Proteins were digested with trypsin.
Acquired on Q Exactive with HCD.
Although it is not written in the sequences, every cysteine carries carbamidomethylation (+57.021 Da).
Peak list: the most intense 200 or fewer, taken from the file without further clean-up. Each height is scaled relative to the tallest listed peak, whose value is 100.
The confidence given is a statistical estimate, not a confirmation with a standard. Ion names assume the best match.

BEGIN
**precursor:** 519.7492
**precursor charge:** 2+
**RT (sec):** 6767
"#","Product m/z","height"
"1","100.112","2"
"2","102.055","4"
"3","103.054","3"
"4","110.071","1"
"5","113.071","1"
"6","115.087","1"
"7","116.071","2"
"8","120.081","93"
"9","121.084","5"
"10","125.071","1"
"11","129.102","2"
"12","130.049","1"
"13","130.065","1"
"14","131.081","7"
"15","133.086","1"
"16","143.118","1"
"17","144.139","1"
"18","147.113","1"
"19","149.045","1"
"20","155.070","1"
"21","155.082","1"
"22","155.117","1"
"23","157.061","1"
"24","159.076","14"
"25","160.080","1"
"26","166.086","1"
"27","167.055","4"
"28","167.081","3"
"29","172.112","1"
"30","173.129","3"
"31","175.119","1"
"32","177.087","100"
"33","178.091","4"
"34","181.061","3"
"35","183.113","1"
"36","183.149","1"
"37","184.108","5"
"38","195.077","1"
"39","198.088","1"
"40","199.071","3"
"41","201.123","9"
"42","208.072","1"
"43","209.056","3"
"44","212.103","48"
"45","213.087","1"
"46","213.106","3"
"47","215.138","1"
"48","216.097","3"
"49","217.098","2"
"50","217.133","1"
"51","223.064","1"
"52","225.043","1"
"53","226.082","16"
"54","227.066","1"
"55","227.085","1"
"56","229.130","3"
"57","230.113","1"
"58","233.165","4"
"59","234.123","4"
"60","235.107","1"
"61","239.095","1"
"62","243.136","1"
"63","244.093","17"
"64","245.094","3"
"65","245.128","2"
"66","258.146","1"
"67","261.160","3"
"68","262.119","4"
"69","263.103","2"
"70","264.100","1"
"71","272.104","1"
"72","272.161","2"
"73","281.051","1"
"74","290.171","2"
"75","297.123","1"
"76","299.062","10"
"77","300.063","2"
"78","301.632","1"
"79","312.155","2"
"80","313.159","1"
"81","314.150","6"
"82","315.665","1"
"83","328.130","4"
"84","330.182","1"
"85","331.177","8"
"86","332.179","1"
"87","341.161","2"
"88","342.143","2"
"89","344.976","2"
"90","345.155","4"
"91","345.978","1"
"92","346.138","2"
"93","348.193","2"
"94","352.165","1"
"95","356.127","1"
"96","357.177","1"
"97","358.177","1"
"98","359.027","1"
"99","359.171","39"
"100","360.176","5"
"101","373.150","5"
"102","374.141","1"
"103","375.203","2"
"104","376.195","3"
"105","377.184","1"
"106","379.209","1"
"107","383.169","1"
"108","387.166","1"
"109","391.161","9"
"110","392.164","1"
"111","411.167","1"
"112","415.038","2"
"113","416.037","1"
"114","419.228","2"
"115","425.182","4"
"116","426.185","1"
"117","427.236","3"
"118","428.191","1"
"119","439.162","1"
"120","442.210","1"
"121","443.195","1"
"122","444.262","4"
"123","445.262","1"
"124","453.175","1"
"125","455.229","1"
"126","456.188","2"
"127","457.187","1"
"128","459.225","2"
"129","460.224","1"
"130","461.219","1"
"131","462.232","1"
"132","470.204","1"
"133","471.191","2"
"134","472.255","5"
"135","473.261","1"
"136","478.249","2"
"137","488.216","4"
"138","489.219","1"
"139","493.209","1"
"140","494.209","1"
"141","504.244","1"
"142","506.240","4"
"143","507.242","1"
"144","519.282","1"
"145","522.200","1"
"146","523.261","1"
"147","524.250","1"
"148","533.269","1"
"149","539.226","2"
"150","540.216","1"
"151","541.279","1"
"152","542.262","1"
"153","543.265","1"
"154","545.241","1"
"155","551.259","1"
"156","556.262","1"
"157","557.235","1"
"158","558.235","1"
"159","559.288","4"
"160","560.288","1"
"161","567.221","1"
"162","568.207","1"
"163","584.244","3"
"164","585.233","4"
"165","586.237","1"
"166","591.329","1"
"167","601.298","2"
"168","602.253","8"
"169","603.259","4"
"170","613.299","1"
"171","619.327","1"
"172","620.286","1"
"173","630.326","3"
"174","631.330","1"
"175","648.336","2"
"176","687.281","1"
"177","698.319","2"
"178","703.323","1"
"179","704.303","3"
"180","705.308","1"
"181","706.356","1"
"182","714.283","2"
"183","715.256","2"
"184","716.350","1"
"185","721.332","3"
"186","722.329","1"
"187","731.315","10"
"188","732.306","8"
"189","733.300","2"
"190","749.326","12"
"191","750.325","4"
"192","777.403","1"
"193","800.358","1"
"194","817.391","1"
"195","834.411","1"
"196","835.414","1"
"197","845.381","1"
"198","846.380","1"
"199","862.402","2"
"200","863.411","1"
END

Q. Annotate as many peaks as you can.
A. 177.09: y2; 290.17: y3; 648.34: y6; 244.09: b2; 391.16: b3; 488.22: b4; 602.25: b5; 749.33: b6; 862.40: b7; 159.08: y2-H2O; 272.16: y3-H2O; 419.23: y4-H2O; 533.27: y5-H2O; 630.33: y6-H2O; 226.08: b2-H2O; 227.07: b2-NH3; 373.15: b3-H2O; 470.20: b4-H2O; 471.19: b4-NH3; 584.24: b5-H2O; 585.23: b5-NH3; 731.32: b6-H2O; 732.31: b6-NH3; 845.38: b7-NH3; 102.06: a1; 216.10: a2; 721.33: a6; 834.41: a7; 173.13: int(LS-CO); 183.11: int(LS-H2O); 184.11: int(PN-CO); 201.12: int(LS); 212.10: int(PN); 217.13: int(FP-CO); 233.17: int(FL-CO); 234.12: int(NF-CO); 245.13: int(FP); 261.16: int(FL); 262.12: int(NF); 330.18: int(FLS-H2O); 348.19: int(FLS); 359.17: int(NFP); 375.20: int(NFL); 462.23: int(NFLS); 472.26: int(PNFL); 506.24: int(FPNF); 559.29: int(PNFLS); 120.08: imm(F); 121.08: imm(F) M+1; 160.08: y2-H2O M+1; 178.09: y2 M+1; 213.11: int(PN) M+1; 227.09: b2-H2O M+1; 245.09: b2 M+1; 360.18: int(NFP) M+1; 392.16: b3 M+1; 473.26: int(PNFL) M+1; 489.22: b4 M+1; 507.24: int(FPNF) M+1; 560.29: int(PNFLS) M+1; 586.24: b5-NH3 M+1; 603.26: b5 M+1; 631.33: y6-H2O M+1; 722.33: a6 M+1; 750.33: b6 M+1; 835.41: a7 M+1; 846.38: b7-NH3 M+1; 863.41: b7 M+1

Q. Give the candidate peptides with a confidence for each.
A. ENFPNFLSA
Posterior probability: 99%

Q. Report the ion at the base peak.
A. The ion y2 accounts for m/z 177.087: the last 2 residues (SA), charge 1+.

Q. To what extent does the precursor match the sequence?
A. The calculated value is m/z 519.7482, and the resulting error is +2.0 ppm.

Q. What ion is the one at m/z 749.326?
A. Peak at m/z 749.326, assigned b6: the first 6 residues (ENFPNF), charge 1+.